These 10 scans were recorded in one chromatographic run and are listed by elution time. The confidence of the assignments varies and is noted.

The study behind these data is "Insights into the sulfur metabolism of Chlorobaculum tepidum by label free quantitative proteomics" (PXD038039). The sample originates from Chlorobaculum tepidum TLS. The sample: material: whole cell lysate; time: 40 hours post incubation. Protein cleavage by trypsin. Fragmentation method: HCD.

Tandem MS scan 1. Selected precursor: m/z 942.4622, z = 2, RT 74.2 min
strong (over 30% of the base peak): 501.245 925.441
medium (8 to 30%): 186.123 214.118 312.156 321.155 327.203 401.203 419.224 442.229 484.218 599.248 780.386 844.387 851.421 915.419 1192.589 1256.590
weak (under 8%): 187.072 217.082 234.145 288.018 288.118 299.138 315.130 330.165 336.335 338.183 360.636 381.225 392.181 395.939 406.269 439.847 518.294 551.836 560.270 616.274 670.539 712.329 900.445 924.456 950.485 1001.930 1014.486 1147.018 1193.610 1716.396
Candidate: LTDAQVGNAVAYM[Dioxidation]VGQSK (prob. 90%)
Precursor error: +0.2 ppm
Identified fragments: y7 = 844.387; y12 = 1256.590; b4 = 401.203; y8 = 915.419; y4 = 419.224; b3-18 = 312.156; b3 = 330.165; y5 = 518.294; y9 = 1014.486; y2 = 234.145

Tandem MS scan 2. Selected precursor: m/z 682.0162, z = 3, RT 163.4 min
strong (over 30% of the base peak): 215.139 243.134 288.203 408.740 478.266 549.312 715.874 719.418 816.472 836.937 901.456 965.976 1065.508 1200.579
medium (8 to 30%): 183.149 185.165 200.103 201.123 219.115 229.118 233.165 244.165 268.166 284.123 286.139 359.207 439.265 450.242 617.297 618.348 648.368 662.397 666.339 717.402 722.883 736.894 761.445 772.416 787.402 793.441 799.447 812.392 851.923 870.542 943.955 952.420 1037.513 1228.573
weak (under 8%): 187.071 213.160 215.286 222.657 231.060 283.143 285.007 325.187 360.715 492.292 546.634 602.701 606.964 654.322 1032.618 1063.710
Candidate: unknown

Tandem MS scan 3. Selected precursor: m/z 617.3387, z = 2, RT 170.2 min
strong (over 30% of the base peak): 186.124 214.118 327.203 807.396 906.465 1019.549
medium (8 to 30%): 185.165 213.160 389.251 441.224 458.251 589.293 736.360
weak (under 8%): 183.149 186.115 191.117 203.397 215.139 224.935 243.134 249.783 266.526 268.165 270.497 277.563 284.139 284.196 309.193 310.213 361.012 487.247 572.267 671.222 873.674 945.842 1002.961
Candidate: NVLVAFMPWR via the M+1 peak (prob. 99%)
Identified fragments: a2 = 186.124; b2 = 214.118; y6 = 807.396; y7 = 906.465; y8 = 1019.549; b3 = 327.203; y5 = 736.360; y3-17 = 441.224; y3 = 458.251; internal VL-28 = 185.165; internal VL = 213.160; y4 = 589.293; y4-17 = 572.267; b3-18 = 309.193; internal PW = 284.139; internal LVA = 284.196

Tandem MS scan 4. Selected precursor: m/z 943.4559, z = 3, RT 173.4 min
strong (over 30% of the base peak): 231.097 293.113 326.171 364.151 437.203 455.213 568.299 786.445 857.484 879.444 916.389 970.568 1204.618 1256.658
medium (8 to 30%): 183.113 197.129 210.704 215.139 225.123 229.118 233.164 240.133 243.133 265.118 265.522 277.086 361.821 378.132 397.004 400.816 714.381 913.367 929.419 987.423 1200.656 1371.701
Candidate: YEAYGWHVLSHIDGNDLAAIEQAVR via the M+1 peak (prob. 90%)
Identified fragments: b2 = 293.113; y8 = 857.484; y7 = 786.445; y12 = 1256.658; y9 = 970.568; b3 = 364.151; a2 = 265.118; b16^2 = 929.419; y13 = 1371.701

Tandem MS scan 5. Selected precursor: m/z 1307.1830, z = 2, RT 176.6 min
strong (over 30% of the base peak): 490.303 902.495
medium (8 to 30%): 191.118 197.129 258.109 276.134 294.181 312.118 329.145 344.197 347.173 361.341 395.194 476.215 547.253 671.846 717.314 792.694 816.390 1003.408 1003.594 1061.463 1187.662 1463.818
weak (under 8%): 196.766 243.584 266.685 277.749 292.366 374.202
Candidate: AFQEASTVESVYIATLPDSIPVFK via the M+1 peak (prob. 90%)
Identified fragments: y4 = 490.303; y8 = 902.495; y2 = 294.181; y11 = 1187.662; b5 = 547.253; internal PV = 197.129; b4 = 476.215; y13 = 1463.818; internal QEA = 329.145; internal PVF = 344.197; b8-18 = 816.390; a2 = 191.118; internal FQ = 276.134; internal QE = 258.109; b7-18 = 717.314; b3 = 347.173

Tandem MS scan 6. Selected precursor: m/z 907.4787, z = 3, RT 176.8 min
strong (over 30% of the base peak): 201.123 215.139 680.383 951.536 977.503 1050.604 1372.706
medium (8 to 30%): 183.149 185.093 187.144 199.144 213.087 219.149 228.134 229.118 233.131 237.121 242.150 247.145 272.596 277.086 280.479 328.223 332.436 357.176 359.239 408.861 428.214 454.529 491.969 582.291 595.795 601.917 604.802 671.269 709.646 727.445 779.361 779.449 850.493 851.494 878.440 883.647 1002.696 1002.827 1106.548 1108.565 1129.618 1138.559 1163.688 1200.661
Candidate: VVENLHDAVETAEM[Oxidation]IVTAVPSHALR via the M+3 peak (prob. 90%)
Identified fragments: y6 = 680.383; y9 = 951.536; y10 = 1050.604; b9 = 977.503; internal ENL = 357.176; b8 = 878.440; y8 isotope = 851.494; y8 = 850.493; b10 = 1106.548; y11 = 1163.688; y7 = 779.449; b2 = 199.144; y3 = 359.239

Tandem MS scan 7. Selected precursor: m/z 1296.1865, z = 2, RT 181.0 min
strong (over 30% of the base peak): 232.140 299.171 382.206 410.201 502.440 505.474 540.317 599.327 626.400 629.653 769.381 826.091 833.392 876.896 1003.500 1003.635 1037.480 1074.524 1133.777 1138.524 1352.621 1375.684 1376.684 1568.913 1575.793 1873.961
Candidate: LLQGAGIVAQSISTITGFPEIM[Oxidation]DGR via the M+1 peak (prob. 60%)
Identified fragments: y2 = 232.140; y10-64 = 1074.524; y13-64 isotope = 1376.684; y9 = 1037.480; y13-64 = 1375.684; y10 = 1138.524; internal LQG = 299.171; y7 = 833.392; b6 = 540.317

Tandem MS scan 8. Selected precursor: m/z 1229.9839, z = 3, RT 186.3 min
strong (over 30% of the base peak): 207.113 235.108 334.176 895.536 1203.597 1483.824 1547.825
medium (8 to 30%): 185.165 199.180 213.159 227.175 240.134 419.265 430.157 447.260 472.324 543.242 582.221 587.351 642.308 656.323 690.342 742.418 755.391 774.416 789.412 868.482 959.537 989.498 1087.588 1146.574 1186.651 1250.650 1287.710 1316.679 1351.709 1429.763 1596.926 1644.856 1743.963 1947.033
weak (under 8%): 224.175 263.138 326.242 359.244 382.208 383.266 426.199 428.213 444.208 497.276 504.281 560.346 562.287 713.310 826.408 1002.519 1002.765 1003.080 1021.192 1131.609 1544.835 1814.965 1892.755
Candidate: AYVLIDEQGLVLLSYSDFLPVTYQPM[Oxidation]KDLLAR via the M+1 peak (prob. 90%)
Identified fragments: b3 = 334.176; b2 = 235.108; y13-64 = 1483.824; y13 = 1547.825; a2 = 207.113; y8-64 = 895.536; b4 = 447.260; y8 = 959.537; y4 = 472.324; internal VL = 213.159; y13^2 = 774.416; y11-64 = 1287.710; y10-64 = 1186.651; b9 = 989.498; y13-64^2 = 742.418; y5 = 587.351; y11 = 1351.709; internal VL-28 = 185.165; internal LI = 227.175; y9 = 1087.588; internal DEQG = 430.157; a4 = 419.265; y10 = 1250.650; internal LI-28 = 199.180; b5 = 560.346; internal GLVL = 383.266; internal VLI = 326.242; internal EQGL = 428.213; internal YV = 263.138; y3 = 359.244

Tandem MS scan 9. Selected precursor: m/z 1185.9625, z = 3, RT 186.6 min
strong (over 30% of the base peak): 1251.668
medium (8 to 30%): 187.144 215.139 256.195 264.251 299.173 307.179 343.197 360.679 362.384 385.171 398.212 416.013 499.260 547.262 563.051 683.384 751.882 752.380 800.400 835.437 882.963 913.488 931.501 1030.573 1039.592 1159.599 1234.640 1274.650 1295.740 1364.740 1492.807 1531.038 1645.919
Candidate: QIGQHIASIVEDGATLQMGIGAIPDATLAALTNHK via the M+1 peak (prob. 90%)
Identified fragments: y12 = 1251.668; y15 = 1492.807; y6 = 683.384; y12-17 = 1234.640; y10 = 1039.592; y13 = 1364.740; b10-17 = 1030.573; b12-17 = 1274.650; b15-17^2 = 752.380; b5-17 = 547.262; y4 = 499.260; internal TL-28 = 187.144; b15-18^2 = 751.882; b9-17 = 931.501; b11-17 = 1159.599; y17-17 = 1645.919; b8 = 835.437; internal TL = 215.139; internal PDAT = 385.171; internal TLQ = 343.197; y3 = 398.212; b3 = 299.173

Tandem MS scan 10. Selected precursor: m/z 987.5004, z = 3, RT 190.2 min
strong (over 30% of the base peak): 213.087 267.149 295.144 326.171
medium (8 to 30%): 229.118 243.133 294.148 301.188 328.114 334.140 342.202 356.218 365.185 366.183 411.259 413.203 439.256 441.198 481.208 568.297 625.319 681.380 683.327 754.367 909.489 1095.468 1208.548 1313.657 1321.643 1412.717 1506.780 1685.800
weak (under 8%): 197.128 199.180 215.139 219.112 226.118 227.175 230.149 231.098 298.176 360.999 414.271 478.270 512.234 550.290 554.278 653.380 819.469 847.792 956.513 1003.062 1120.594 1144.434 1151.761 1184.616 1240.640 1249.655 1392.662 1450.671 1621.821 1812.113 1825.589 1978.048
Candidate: FFADPDLLELIDSAVENNHDLLIAM[Oxidation]K via the M+1 peak (prob. 90%)
Identified fragments: a2 = 267.149; b2 = 295.144; internal PDL = 326.171; internal PDLLE = 568.297; y3 = 365.185; internal PDLLEL = 681.380; internal LLE = 356.218; y3-64 = 301.188; internal DPD = 328.114; internal PDLL = 439.256; internal FAD = 334.140; y2 = 294.148; b4 = 481.208; internal DPDL = 441.198; y11 = 1313.657; internal DLL = 342.202; y12 = 1412.717; b3 = 366.183; y15 = 1685.800; y8 = 956.513; y10 = 1184.616; y11-64 = 1249.655; y15-64 = 1621.821; y4-64 = 414.271; y4 = 478.270; y7 = 819.469; y2-64 = 230.149